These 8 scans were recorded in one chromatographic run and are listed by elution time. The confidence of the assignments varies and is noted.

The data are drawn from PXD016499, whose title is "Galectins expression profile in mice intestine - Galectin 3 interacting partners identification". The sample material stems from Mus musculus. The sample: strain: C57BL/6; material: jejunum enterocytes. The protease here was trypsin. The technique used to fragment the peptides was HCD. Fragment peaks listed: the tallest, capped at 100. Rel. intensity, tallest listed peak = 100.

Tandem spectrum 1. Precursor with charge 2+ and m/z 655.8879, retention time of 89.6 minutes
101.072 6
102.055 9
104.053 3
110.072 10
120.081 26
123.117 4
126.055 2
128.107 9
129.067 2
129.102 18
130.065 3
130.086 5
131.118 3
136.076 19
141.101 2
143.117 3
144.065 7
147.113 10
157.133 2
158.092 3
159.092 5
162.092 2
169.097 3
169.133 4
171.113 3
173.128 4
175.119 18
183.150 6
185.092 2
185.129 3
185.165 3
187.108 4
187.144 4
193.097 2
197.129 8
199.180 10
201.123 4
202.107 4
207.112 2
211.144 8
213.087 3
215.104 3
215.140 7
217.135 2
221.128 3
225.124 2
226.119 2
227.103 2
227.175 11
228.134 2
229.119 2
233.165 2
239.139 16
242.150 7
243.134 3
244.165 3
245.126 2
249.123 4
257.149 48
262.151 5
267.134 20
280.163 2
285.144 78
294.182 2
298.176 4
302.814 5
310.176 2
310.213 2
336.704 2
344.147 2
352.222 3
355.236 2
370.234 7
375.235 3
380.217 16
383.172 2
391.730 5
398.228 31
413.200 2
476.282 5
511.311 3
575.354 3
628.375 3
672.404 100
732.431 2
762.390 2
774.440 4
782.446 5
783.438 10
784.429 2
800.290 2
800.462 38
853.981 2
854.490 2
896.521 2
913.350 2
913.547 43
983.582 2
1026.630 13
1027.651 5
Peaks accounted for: 175.119 -> y1 +R, 262.151 -> y2 +S, 375.235 -> y3 +I, 476.282 -> y4 +T, 575.354 -> y5 +V, 672.404 -> y6 +P, 336.704 -> y6++, 800.462 -> y7 +Q, 913.547 -> y8 +L, 1026.630 -> y9 +L, 285.144 -> b2 +[Acetyl]-EL, 398.228 -> b3 +L, 511.311 -> b4 +L, 158.092 -> y1-NH3, 245.126 -> y2-NH3, 782.446 -> y7-H2O, 783.438 -> y7-NH3, 391.730 -> y7-H2O++, 896.521 -> y8-NH3, 267.134 -> b2-H2O, 380.217 -> b3-H2O, 144.065 -> a1, 257.149 -> a2, 370.234 -> a3, 169.133 -> PV-CO internal, 173.128 -> VT-CO internal, 187.144 -> TI-CO internal, 197.129 -> PV internal, 199.180 -> LL-CO internal, 201.123 -> VT internal, 215.140 -> TI internal, 226.119 -> QP internal, 227.175 -> LL internal, 242.150 -> LQ internal, 280.163 -> PVT-H2O internal, 298.176 -> PVT internal, 355.236 -> LLQ internal, 101.072 -> imm(Q), 102.055 -> imm(E)
Possible sequences:
- [Acetyl]-ELLLQPVTISR: medium, 65%

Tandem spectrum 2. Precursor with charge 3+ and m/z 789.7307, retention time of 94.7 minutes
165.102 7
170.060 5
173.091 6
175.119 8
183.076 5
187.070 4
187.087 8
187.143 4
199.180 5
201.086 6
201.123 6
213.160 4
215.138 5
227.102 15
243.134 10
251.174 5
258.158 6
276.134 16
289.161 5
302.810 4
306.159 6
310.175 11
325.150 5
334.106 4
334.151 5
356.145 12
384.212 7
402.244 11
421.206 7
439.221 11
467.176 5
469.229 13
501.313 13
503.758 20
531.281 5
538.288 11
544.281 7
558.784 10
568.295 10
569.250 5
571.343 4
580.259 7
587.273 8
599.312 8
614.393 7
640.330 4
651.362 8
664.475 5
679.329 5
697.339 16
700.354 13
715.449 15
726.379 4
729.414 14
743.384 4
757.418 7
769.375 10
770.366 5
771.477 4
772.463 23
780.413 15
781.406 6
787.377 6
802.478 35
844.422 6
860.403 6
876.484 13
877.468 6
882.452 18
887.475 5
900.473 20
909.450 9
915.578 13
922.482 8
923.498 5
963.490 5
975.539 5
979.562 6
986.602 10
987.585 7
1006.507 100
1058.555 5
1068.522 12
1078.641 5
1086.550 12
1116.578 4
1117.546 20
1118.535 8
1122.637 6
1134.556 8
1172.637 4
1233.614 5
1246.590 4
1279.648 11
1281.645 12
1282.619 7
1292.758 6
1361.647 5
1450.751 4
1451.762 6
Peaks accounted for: 310.175 -> y2 +YK, 439.221 -> y3 +E, 538.288 -> y4 +V, 651.362 -> y5 +L, 780.413 -> y6 +E, 909.450 -> y7 +E, 1006.507 -> y8 +P, 503.758 -> y8++, 1134.556 -> y9 +Q, 1281.645 -> y10 +F, 201.086 -> b2 +[Acetyl]-SA, 587.273 -> b5 +EKE, 700.354 -> b6 +I, 787.377 -> b7 +S, 900.473 -> b8 +L, 1086.550 -> b9 +W, 1233.614 -> b10 +F, 1361.647 -> b11 +Q, 421.206 -> y3-H2O, 1116.578 -> y9-H2O, 1117.546 -> y9-NH3, 558.784 -> y9-H2O++, 183.076 -> b2-H2O, 569.250 -> b5-H2O, 769.375 -> b7-H2O, 770.366 -> b7-NH3, 882.452 -> b8-H2O, 1068.522 -> b9-H2O, 173.091 -> a2, 1058.555 -> a9, 201.123 -> IS internal, 213.160 -> LV internal, 215.138 -> EI-CO internal, 227.102 -> PE internal, 243.134 -> EI internal, 276.134 -> FQ internal, 356.145 -> PEE internal, 469.229 -> PEEL internal, 568.295 -> PEELV internal, 697.339 -> PEELVE internal
Possible sequences:
- [Acetyl]-SAEKEISLWFQPEELVEYK: fairly high, 85%
Mods: acetylation on the N-terminus; Matched intensity: 53%; Stretches of unproven order: S1-A2, E3-E5, Y18-K19

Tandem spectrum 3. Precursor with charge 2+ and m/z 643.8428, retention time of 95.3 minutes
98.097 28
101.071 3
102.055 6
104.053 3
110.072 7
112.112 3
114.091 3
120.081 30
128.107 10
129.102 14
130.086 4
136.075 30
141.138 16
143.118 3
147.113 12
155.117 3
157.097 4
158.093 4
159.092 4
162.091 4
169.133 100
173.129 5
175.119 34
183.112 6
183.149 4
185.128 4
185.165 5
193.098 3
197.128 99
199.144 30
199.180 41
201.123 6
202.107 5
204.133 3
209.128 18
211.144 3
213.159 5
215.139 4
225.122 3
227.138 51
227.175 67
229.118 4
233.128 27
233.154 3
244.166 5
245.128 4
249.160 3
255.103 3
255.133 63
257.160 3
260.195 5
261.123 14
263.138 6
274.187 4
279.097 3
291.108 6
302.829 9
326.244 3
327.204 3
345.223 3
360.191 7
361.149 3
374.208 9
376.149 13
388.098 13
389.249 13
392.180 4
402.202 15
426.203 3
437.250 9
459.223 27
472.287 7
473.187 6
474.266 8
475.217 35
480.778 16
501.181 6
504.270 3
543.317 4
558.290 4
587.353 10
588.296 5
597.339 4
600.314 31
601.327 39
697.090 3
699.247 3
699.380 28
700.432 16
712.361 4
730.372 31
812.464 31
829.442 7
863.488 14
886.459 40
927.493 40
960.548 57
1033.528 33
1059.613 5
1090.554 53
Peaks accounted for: 175.119 -> y1 +R, 274.187 -> y2 +V, 437.250 -> y3 +Y, 600.314 -> y4 +Y, 699.380 -> y5 +V, 812.464 -> y6 +L, 927.493 -> y7 +D, 1090.554 -> y8 +Y, 197.128 -> b2 +[Delta:H(2)C(2)]-VA, 360.191 -> b3 +Y, 475.217 -> b4 +D, 588.296 -> b5 +L, 158.093 -> y1-NH3, 257.160 -> y2-NH3, 98.097 -> a1, 169.133 -> a2, 392.180 -> YDL internal, 426.203 -> VYY internal, 136.075 -> imm(Y)
Possible sequences:
- [Delta:H(2)C(2)]-VAYDLVYYVR: fairly high, 85%
Mods: an acetaldehyde adduct on the N-terminus; Matched intensity: 36%; Stretches of unproven order: V1-A2

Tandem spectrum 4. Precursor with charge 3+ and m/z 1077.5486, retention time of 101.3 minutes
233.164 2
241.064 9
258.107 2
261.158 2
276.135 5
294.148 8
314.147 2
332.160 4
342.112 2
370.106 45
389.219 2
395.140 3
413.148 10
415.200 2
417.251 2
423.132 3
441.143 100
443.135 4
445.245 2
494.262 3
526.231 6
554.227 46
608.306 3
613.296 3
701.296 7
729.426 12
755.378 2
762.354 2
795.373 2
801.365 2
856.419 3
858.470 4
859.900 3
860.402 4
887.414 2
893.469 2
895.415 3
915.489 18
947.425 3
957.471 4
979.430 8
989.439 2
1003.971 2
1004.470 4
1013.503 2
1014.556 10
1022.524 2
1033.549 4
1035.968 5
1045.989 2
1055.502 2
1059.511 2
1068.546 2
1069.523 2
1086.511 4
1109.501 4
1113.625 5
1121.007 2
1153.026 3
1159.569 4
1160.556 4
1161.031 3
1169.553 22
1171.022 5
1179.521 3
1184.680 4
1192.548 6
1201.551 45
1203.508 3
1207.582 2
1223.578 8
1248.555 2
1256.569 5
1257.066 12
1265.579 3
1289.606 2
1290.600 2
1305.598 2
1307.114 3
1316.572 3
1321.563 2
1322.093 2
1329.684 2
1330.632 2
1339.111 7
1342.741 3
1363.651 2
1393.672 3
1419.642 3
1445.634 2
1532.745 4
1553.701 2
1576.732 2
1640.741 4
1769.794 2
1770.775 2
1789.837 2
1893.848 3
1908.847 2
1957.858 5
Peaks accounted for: 729.426 -> y7, 858.470 -> y8 +E, 915.489 -> y9 +G, 1014.556 -> y10 +V, 1113.625 -> y11 +V, 1184.680 -> y12 +A, 1342.741 -> y14 +SA, 1013.503 -> b8, 1305.598 -> b10 +YE, 1419.642 -> b12 +GG, 1532.745 -> b13 +I, 795.373 -> b14++ +G, 859.900 -> b15++ +E, 1789.837 -> b16 +A, 895.415 -> b16++, 1059.511 -> b20++, 860.402 -> b15++ M+1
Possible sequences:
- [Acetyl]-ILTVEDHYYEGGIGEAVSAAVVGEPGVTVTR: very low, 35%

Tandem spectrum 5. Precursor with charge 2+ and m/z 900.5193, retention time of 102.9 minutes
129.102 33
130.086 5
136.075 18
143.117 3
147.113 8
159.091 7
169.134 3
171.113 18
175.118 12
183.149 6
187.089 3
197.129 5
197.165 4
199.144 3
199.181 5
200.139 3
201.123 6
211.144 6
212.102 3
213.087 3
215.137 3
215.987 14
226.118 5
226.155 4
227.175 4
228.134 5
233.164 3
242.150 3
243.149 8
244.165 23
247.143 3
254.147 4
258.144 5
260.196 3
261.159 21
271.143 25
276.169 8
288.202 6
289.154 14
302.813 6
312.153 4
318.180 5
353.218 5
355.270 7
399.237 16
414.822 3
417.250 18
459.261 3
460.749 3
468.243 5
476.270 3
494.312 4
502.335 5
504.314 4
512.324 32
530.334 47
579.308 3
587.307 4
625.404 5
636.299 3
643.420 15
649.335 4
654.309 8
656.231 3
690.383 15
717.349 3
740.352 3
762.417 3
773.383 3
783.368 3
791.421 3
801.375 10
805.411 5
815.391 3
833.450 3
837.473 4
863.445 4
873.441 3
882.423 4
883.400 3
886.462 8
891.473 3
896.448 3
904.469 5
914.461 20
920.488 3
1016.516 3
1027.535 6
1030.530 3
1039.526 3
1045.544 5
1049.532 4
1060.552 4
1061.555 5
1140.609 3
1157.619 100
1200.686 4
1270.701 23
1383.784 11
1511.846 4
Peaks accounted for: 147.113 -> y1 +K, 244.165 -> y2 +P, 504.314 -> y4 +FL, 690.383 -> y6 +GE, 805.411 -> y7 +D, 904.469 -> y8 +V, 1060.552 -> y10 +GV, 1157.619 -> y11 +P, 579.308 -> y11++, 1270.701 -> y12 +I, 1383.784 -> y13 +I, 289.154 -> b2 +[Acetyl]-VF, 417.250 -> b3 +K, 530.334 -> b4 +I, 643.420 -> b5 +I, 129.102 -> y1-H2O, 130.086 -> y1-NH3, 226.155 -> y2-H2O, 886.462 -> y8-H2O, 1140.609 -> y11-NH3, 271.143 -> b2-H2O, 399.237 -> b3-H2O, 512.324 -> b4-H2O, 625.404 -> b5-H2O, 261.159 -> a2, 502.335 -> a4, 183.149 -> IP-CO internal, 199.144 -> VV internal, 199.181 -> II-CO internal, 211.144 -> IP internal, 227.175 -> II internal, 276.169 -> FK internal, 353.218 -> PGVV internal, 355.270 -> KII internal, 468.243 -> PGVVD internal
Possible sequences:
- [Acetyl]-VFKIIPGVVDGEFLPK: fairly high, 85%
Mods: acetylation on the N-terminus; Matched intensity: 61%; Stretches of unproven order: V1-F2, G7-V8, G11-E12, F13-L14

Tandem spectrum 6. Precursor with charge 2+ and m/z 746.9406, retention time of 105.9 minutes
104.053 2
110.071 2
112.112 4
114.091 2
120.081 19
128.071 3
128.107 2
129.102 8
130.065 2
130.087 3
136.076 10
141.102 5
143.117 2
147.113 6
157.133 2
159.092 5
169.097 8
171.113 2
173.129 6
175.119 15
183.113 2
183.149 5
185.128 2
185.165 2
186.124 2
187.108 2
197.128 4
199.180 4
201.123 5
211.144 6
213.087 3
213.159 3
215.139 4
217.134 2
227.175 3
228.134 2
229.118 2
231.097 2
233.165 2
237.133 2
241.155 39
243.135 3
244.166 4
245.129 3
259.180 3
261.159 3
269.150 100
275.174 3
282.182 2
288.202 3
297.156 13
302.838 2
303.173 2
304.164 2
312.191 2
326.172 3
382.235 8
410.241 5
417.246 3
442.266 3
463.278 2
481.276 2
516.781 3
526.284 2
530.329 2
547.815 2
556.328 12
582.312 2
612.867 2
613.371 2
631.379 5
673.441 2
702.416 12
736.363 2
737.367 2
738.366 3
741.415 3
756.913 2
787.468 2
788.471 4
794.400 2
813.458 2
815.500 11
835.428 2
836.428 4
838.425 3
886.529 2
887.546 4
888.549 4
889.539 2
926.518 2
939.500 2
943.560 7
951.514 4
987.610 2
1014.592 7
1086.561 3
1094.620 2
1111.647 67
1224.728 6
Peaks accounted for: 175.119 -> y1 +R, 304.164 -> y2 +E, 417.246 -> y3 +L, 530.329 -> y4 +L, 631.379 -> y5 +T, 702.416 -> y6 +A, 815.500 -> y7 +L, 943.560 -> y8 +Q, 1014.592 -> y9 +A, 1111.647 -> y10 +P, 556.328 -> y10++, 1224.728 -> y11 +I, 612.867 -> y11++, 269.150 -> b2 +[Delta:H(2)C(2)]-LE, 382.235 -> b3 +I, 613.371 -> y5-H2O, 463.278 -> y8-H2O++, 1094.620 -> y10-NH3, 547.815 -> y10-NH3++, 112.112 -> a1, 241.155 -> a2, 141.102 -> PA-CO internal, 157.133 -> LA-CO internal, 169.097 -> PA internal, 183.149 -> IP-CO internal, 185.128 -> LA internal, 197.128 -> TL-H2O internal, 199.180 -> LL-CO internal, 211.144 -> IP internal, 215.139 -> TL internal, 227.175 -> LL internal, 243.135 -> EI internal, 282.182 -> IPA internal, 297.156 -> PAQ internal, 410.241 -> IPAQ internal, 481.276 -> PAQLA internal
Possible sequences:
- [Delta:H(2)C(2)]-LEIPAQLATLLER: fairly high, 85%
Mods: an acetaldehyde adduct on the N-terminus; Matched intensity: 65%; Stretches of unproven order: L1-E2

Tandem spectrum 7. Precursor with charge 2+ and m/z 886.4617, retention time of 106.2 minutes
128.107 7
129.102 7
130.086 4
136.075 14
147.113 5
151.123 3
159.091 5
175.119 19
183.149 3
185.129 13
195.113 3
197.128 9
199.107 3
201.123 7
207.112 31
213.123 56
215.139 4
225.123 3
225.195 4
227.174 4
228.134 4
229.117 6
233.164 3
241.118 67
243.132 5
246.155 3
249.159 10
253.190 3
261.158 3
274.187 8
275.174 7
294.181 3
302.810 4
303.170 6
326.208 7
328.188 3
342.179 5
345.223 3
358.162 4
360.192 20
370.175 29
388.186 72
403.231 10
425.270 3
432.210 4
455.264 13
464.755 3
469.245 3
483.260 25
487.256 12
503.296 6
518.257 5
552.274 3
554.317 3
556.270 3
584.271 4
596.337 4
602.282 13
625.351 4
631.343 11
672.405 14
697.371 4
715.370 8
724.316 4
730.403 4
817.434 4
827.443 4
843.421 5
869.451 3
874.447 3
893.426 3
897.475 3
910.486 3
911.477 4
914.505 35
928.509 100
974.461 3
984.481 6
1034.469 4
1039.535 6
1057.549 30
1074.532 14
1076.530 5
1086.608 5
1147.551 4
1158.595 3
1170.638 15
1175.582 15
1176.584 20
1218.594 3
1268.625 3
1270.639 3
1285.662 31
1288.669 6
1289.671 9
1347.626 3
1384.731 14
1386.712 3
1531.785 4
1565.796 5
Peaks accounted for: 147.113 -> y1 +K, 294.181 -> y2 +F, 817.434 -> y6, 874.447 -> y7 +G, 1034.469 -> y8 +C[Carbamidomethyl], 1147.551 -> y9 +L, 1218.594 -> y10 +A, 1347.626 -> y11 +E, 213.123 -> b2 +[Acetyl]-IG, 326.208 -> b3 +L, 425.270 -> b4 +V, 554.317 -> b5 +E, 625.351 -> b6 +A, 129.102 -> y1-H2O, 130.086 -> y1-NH3, 195.113 -> b2-H2O, 128.107 -> a1, 185.129 -> a2
Possible sequences:
- [Acetyl]-IGLVEALC[Carbamidomethyl]GFQFTFK: low, 40%

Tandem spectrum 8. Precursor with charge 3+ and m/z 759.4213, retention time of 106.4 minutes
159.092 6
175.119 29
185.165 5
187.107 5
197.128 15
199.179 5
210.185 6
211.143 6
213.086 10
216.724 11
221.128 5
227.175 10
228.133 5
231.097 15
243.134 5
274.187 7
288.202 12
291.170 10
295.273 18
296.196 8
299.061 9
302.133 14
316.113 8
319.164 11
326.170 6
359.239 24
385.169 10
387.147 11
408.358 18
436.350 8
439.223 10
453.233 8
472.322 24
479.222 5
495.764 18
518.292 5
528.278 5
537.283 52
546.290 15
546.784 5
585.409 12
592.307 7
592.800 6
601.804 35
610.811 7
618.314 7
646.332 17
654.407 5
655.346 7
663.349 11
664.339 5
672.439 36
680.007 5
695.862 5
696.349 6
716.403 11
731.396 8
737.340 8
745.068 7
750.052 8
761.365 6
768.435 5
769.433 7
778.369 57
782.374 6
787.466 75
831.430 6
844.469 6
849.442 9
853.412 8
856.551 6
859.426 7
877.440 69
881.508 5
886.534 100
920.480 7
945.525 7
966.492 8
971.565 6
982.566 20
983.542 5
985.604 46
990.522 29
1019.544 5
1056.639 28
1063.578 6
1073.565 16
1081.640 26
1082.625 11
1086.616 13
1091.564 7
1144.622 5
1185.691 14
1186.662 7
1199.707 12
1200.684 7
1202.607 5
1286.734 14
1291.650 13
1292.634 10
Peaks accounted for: 175.119 -> y1 +R, 288.202 -> y2 +I, 359.239 -> y3 +A, 472.322 -> y4 +L, 585.409 -> y5 +I, 672.439 -> y6 +S, 787.466 -> y7 +D, 886.534 -> y8 +V, 985.604 -> y9 +V, 1056.639 -> y10 +A, 1185.691 -> y11 +E, 1286.734 -> y12 +T, 479.222 -> b4, 592.307 -> b5 +L, 663.349 -> b6 +A, 778.369 -> b7 +D, 877.440 -> b8 +V, 439.223 -> b8++, 990.522 -> b9 +L, 495.764 -> b9++, 1091.564 -> b10 +T, 546.290 -> b10++, 610.811 -> b11++ +E, 1291.650 -> b12 +A, 646.332 -> b12++, 695.862 -> b13++ +V, 859.426 -> b8-H2O, 1073.565 -> b10-H2O, 537.283 -> b10-H2O++, 1202.607 -> b11-H2O, 601.804 -> b11-H2O++, 849.442 -> a8, 1063.578 -> a10, 199.179 -> IL-CO internal, 213.086 -> TE-H2O internal, 227.175 -> IL internal, 231.097 -> TE internal, 243.134 -> EL internal, 302.133 -> TEA internal
Possible sequences:
- [Acetyl]-VHAELADVLTEAVVDSILAIR: very low, 30%